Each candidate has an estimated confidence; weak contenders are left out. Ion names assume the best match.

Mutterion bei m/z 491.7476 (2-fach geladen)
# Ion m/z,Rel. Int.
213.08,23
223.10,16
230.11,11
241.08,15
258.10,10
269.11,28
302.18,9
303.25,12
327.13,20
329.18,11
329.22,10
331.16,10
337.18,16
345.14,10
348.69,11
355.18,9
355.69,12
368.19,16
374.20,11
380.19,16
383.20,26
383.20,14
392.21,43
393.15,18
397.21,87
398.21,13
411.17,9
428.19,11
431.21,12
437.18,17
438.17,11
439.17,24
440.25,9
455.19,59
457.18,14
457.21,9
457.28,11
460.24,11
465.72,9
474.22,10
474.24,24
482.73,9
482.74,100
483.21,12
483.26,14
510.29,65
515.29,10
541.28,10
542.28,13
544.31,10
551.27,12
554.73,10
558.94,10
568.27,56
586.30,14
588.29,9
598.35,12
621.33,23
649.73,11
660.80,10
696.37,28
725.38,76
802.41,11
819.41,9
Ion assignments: 230.11 -> a2, 241.08 -> b2-NH3, 258.10 -> b2, 269.11 -> y2, 327.13 -> b3-H2O, 329.18 -> internal-SQI, 345.14 -> b3, 348.69 -> b6-H2O++, 380.19 -> y3-NH3, 392.21 -> b7-H2O++, 397.21 -> y3, 455.19 -> b4-H2O, 457.28 -> internal-SQIK, 482.74 -> prec-H2O++, 510.29 -> y4, 568.27 -> b5-H2O, 621.33 -> y5-NH3, 696.37 -> b6-H2O, 725.38 -> y6
What it could be:
#1 QESQIKSY [99%]
Modified residues: none; Calculated monoisotopic mass: 981.4767 Da; Precursor mass error: +4.0 ppm; Intensity explained: 54%; Backbone bonds with an ion: 5 of 7; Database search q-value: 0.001; Measured neutral mass: 981.481 Da

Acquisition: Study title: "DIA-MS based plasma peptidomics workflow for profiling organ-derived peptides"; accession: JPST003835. Taxonomy: Mus musculus. Experimental condition: material: muscle; extract: endogenous peptide extract. No digest: the peptides were measured without adding a protease. What were the spectra measured on? timsTOF HT.